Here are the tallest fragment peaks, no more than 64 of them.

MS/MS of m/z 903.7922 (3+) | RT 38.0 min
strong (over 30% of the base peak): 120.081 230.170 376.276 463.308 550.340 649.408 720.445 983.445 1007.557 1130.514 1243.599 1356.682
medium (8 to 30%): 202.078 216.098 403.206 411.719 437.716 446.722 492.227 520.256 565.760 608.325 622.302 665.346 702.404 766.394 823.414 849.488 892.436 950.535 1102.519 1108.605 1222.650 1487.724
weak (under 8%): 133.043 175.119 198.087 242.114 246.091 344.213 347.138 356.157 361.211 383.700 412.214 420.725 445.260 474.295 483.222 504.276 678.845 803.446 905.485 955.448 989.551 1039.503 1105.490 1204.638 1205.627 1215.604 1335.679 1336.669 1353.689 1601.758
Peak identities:
- 376.276: y1 +K(+229.16)
- 463.308: y2 +S
- 550.340: y3 +S
- 649.408: y4 +V
- 720.445: y5 +A
- 849.488: y6 +E
- 950.535: y7 +T
- 1007.557: y8 +G
- 1108.605: y9 +T
- 1222.650: y10 +N
- 1353.689: y11 +M
- 344.213: b1 +(+229.16)-N
- 445.260: b2 +T
- 608.325: b3 +Y
- 665.346: b4 +G
- 766.394: b5 +T
- 823.414: b6 +G
- 983.445: b7 +C(+57.02)
- 1130.514: b8 +F
- 1243.599: b9 +L
- 1356.682: b10 +L
- 1487.724: b11 +M
- 1601.758: b12 +N
- 989.551: y8-H2O
- 1204.638: y10-H2O
- 1205.627: y10-NH3
- 1335.679: y11-H2O
- 1336.669: y11-NH3
- 955.448: a7
- 1102.519: a8
- 1215.604: a9
- 198.087: int NT-H2O
- 216.098: int NT
- 246.091: int MN
- 347.138: int MNT
- 120.081: immonium F
- 133.043: immonium C(cam)
- 230.170: intact tag
Proposed sequence: (+229.16)-NTYGTGC(+57.02)FLLMNTGTEAVSSK(+229.16) (99%)
Calculated mass: 2708.3555 Da
Error: -0.3 ppm
Backbone bonds with an ion: 20 of 20
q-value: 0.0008
Source protein: Glycerol kinase (glpK, A0A411DNH5)
Neutral mass: 2708.355 Da
Order not fixed by the main ion series: none

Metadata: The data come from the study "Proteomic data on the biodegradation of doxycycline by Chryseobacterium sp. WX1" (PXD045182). Biological source: Chryseobacterium sp. P567. Conditions of this sample: strain: WX1; material: cells; time: 24 h; medium: doxycycline degradation medium. Digestion: trypsin. Precursors were fragmented using HCD; instrument: Orbitrap Exploris 480.